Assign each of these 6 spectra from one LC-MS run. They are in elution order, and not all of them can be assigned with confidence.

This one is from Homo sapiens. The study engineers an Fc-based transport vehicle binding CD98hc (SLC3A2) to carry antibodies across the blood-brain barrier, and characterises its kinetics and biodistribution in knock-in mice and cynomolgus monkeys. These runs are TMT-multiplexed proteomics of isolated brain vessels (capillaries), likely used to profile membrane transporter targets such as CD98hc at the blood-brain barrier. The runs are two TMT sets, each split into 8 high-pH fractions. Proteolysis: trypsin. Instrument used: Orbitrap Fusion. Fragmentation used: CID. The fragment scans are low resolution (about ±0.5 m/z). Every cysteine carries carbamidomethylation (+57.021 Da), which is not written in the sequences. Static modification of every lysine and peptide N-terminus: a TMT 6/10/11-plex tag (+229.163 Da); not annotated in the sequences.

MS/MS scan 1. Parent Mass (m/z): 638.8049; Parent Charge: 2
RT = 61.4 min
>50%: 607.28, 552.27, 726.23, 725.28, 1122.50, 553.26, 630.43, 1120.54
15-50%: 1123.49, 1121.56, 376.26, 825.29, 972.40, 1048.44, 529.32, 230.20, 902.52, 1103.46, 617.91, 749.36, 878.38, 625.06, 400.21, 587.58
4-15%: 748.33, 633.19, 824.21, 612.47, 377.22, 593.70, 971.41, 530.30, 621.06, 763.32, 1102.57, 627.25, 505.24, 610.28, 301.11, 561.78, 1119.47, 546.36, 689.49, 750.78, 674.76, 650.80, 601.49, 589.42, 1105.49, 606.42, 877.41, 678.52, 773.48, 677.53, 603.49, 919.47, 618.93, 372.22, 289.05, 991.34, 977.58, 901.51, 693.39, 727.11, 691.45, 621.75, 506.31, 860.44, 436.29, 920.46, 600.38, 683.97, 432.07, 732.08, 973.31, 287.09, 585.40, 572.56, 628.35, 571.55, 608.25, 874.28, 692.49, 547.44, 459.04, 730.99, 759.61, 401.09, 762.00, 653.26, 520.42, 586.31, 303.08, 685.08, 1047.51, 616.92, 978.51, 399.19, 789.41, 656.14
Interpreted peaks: b1 at 287.09, y2-NH3 at 289.05, y3-NH3 at 436.29, y4 at 552.27, b3 at 610.28, b4 at 725.28, b5 at 824.21, b6 at 971.41, y7-H2O at 972.40, b7 at 1102.57
Top hit: GYCDVFMR (70%)

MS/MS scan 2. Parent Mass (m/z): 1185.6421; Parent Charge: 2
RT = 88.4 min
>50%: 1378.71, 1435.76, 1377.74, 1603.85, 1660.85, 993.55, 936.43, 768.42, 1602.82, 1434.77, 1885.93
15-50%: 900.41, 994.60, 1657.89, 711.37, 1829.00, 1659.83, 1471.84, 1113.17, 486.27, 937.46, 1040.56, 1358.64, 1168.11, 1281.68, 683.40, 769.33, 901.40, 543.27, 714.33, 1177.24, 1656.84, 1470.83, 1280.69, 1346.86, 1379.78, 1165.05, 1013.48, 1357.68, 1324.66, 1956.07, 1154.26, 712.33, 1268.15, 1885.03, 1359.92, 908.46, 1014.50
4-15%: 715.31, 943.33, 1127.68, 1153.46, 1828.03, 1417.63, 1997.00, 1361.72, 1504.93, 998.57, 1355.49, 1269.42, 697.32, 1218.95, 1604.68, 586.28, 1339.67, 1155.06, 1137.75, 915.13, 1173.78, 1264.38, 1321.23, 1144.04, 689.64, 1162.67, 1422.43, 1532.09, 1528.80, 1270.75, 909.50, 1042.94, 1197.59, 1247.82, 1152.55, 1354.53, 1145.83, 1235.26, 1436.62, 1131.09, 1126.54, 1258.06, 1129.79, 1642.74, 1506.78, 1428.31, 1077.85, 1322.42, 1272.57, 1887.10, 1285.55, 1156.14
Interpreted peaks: b3 at 486.27, b4 at 543.27, y6 at 586.28, a6 at 683.40, y14²⁺ at 689.64, y7-NH3 at 697.32, b6 at 711.37, b6 isotope at 712.33, y7 at 714.33, y7 isotope at 715.31, b7 at 768.42, b7 isotope at 769.33, y9 at 900.41, y9 isotope at 901.40, a9 at 908.46, b9 at 936.43, b9 isotope at 937.46, b10 at 993.55, b10 isotope at 994.60, y10 at 1013.48, y10 isotope at 1014.50, y11 at 1126.54, y13 at 1280.69, b14-H2O at 1339.67, b14 at 1357.68, y14 at 1377.74, y15 at 1434.77, b15 at 1470.83, y17 at 1602.82, b17 at 1656.84, y18 at 1659.83, y20 at 1828.03, y21 at 1885.03
Top hit: GAQGPAGPAGPPGLIGEQGISGPR (99%)
Calculated mass: 2369.2654 Da
Precursor mass error: +1.8 ppm
Source protein: Collagen alpha-3(VI) chain (COL6A3, P12111)
Residues: 2228-2251
Organism: Homo sapiens

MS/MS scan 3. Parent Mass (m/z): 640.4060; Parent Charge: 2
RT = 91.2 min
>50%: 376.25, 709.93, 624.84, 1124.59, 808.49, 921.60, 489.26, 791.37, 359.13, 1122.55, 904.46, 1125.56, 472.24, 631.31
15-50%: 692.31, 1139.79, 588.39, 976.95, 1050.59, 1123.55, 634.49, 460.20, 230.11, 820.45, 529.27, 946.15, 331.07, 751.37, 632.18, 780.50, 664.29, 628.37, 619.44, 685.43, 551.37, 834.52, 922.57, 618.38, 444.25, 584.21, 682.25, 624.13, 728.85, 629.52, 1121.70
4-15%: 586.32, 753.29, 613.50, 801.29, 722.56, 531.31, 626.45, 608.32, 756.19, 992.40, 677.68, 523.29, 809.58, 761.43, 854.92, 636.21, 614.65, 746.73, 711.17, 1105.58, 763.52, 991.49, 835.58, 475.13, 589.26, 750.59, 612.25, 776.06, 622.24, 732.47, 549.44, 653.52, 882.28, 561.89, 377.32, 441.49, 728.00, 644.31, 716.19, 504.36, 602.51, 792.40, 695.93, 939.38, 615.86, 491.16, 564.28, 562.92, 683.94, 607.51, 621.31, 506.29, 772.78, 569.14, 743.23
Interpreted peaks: a1 at 331.07, b1 at 359.13, y1 at 376.25, y1 isotope at 377.32, a2 at 444.25, b2 at 472.24, y2 at 489.26, b3 at 529.27, y3 at 588.39, y3 isotope at 589.26, prec-H2O²⁺ at 631.31, b4 at 692.31, y4 at 751.37, b5 at 791.37, b5 isotope at 792.40, y5 at 808.49, y5 isotope at 809.58, b6 at 904.46, y6 at 921.60, y6 isotope at 922.57
Top hit: ELGYVLK (99%)
Calculated mass: 1278.7953 Da
Precursor mass error: +1.7 ppm
Source protein: Protein Wnt-7a (WNT7A, O00755)
Residues: 223-229
Organism: Homo sapiens

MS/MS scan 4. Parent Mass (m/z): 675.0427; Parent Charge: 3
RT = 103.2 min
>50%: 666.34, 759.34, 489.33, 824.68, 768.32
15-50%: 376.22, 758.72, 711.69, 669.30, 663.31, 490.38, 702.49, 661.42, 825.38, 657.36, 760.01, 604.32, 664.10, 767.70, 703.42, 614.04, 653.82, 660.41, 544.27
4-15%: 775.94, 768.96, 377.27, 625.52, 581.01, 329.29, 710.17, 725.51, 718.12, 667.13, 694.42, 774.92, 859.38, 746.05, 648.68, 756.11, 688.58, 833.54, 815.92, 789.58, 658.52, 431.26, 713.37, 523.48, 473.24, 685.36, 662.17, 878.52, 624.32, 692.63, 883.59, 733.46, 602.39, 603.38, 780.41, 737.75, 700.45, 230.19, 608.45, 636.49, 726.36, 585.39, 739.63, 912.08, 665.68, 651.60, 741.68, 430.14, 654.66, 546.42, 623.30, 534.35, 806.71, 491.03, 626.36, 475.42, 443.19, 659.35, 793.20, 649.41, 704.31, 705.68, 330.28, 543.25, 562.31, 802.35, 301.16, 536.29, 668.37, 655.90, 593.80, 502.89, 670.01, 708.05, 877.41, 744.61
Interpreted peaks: y1 at 376.22, b2-H2O at 473.24, y2 at 489.33, y2 isotope at 490.38, b6²⁺ at 523.48, y3 at 602.39, b3-H2O at 604.32, prec-H2O³⁺ at 669.30, b9-H2O²⁺ at 702.49, b9²⁺ at 711.69, b10²⁺ at 768.32, b11²⁺ at 824.68
Top hit: M(+15.99)NMFLYFQTIIK (45%); or MNM(+15.99)FLYFQTIIK (30%)

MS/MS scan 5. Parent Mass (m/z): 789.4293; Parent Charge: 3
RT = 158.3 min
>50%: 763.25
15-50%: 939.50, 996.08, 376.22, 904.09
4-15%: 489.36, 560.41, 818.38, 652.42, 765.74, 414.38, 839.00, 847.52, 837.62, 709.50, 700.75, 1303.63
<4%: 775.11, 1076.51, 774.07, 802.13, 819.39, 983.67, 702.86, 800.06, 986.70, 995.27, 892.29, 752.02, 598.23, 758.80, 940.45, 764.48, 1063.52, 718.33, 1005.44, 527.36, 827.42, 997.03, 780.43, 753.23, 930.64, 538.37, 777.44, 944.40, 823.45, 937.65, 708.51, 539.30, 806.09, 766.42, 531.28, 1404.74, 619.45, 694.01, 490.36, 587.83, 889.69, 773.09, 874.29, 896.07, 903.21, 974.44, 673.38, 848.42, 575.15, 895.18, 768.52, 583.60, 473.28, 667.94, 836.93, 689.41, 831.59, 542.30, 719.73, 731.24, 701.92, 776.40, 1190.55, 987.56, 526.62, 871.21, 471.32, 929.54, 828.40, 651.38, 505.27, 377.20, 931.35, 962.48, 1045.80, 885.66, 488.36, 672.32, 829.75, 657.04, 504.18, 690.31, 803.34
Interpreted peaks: y1 at 376.22, y1 isotope at 377.20, y2 at 489.36, y2 isotope at 490.36, y3 at 560.41, b10²⁺ at 652.42, b11²⁺ at 702.86, b13²⁺ at 847.52, b6 at 892.29, b14²⁺ at 904.09, b15²⁺ at 939.50, b16²⁺ at 996.08, y7 at 1063.52, b8 at 1076.51, b10 at 1303.63
Top hit: ANYQADLANITCEIAIK (90%)
Calculated mass: 2365.2717 Da
Precursor mass error: -2.4 ppm
Source protein: Kinesin-like protein KIF21A (KIF21A, Q7Z4S6)
Residues: 641-657
Organism: Homo sapiens

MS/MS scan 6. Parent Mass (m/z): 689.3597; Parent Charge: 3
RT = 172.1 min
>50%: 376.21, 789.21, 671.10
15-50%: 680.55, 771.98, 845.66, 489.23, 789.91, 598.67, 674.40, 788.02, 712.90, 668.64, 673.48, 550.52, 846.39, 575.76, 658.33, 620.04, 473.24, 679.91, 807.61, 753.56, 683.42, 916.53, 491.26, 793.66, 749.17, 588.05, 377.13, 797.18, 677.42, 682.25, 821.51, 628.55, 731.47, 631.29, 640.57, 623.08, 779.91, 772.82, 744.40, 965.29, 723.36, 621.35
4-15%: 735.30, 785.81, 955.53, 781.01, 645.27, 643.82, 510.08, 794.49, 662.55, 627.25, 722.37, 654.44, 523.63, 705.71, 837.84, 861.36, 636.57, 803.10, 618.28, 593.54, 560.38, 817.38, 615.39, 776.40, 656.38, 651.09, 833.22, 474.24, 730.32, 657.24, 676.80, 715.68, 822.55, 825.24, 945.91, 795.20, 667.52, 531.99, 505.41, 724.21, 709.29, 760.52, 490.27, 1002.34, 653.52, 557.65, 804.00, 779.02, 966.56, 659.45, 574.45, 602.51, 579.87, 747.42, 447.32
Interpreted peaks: none made
Top hit: no confident match